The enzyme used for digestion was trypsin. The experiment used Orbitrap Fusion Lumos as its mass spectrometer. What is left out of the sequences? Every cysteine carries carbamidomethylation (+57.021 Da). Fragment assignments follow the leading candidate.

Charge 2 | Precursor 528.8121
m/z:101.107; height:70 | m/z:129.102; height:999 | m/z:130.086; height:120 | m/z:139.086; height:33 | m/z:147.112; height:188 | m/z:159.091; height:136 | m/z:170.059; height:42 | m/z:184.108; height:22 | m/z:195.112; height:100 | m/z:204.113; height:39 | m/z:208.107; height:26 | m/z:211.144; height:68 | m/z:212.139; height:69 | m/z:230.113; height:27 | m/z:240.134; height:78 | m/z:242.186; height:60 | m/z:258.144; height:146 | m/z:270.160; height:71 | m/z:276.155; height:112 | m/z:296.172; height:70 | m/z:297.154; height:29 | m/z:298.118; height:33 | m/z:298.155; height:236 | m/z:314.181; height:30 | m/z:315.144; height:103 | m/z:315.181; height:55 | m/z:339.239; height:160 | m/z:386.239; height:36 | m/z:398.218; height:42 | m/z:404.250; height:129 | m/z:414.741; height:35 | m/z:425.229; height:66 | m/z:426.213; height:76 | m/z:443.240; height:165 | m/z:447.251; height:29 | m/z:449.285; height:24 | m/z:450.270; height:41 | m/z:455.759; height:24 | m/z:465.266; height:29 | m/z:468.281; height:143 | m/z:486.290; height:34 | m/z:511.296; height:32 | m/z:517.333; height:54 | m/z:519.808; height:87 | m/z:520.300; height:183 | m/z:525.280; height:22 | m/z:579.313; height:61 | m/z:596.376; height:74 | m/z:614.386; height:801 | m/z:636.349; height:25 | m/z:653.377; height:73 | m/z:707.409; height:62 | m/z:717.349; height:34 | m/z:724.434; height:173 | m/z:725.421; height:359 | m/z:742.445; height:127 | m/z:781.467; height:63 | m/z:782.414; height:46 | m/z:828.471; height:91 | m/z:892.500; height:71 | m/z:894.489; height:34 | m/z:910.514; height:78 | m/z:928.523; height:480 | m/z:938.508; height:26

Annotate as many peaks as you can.
y1-18 at 129.102, y5 at 614.386, y7 at 928.523, y6-17 at 725.421, b2-17 at 298.155, y1 at 147.112, prec-17^2+ at 520.300, y6-18 at 724.434, b3 at 443.240, int. PLK at 339.239, y2-18 at 258.144, int. PLKE at 468.281, Imm-W at 159.091, y3 at 404.250, y6 at 742.445, y1-17 at 130.086, y2 at 276.155, int. WQ at 315.144, prec-18^2+ at 519.808, b7 at 910.514, b3-17 at 426.213, y5-18 at 596.376, b5 at 653.377, b7-18 at 892.500, a1 at 101.107, int. PL at 211.144, b3-18 at 425.229, b6 at 781.467, int. LK at 242.186, b2 at 315.181, y4 at 517.333, y3-18 at 386.239, b7-17^2+ at 447.251, b5-17 at 636.349, b7^2+ at 455.759, int. WQPL at 525.280

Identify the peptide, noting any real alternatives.
* KWQPLKEK [confident, 99%]

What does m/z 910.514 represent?
Peak at m/z 910.514, assigned b7: the first 7 residues (KWQPLKE), charge 1+.

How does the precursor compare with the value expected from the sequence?
Since the calculated m/z is 528.8137, the error works out to -2.9 ppm.